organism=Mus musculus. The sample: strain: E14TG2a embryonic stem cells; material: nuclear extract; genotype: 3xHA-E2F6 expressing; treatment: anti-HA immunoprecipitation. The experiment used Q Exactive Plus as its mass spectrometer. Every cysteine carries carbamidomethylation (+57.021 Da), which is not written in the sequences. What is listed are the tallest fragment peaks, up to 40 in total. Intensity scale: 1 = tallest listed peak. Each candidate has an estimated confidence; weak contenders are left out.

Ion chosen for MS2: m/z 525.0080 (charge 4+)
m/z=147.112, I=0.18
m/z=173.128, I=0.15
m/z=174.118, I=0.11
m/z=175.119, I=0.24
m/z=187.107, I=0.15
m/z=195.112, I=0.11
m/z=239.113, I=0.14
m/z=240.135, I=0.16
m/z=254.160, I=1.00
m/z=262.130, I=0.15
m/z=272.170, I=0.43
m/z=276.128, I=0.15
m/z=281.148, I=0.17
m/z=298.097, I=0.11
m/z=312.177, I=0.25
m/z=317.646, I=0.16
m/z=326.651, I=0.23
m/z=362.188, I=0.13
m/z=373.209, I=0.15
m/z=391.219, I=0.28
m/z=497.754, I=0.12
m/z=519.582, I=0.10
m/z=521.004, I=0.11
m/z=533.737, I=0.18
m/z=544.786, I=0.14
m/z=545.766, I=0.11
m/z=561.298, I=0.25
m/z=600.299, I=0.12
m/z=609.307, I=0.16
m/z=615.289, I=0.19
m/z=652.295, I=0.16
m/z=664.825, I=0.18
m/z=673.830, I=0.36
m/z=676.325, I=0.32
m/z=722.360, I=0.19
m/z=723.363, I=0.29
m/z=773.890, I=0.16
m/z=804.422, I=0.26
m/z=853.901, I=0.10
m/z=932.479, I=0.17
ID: RPHCTVEEGVQKDEREK
Confidence: 0.99
Error: -1.9 ppm
Intensity explained: 67%
Cleavages seen: 13 of 16
Protein match: Sentrin-specific protease 2 (Senp2, Q91ZX6)
Order not shown by the fragments: R1-P2, E14-E16
Annotation:
mz,ion
254.160,b2
673.830,y11++
676.325,y5
723.363,y12++
391.219,b3
804.422,y6
561.298,y4
326.651,b5++
615.289,y15+++
147.112,y1
664.825,y11-H2O++
533.737,b9++
932.479,y7
609.307,y10++
773.890,y13++
652.295,b5
317.646,b5-H2O++
276.128,b4++
373.209,b3-H2O
187.107,b3-H2O++
544.786,y9++
600.299,y10-H2O++
298.097,internal HC
853.901,y14++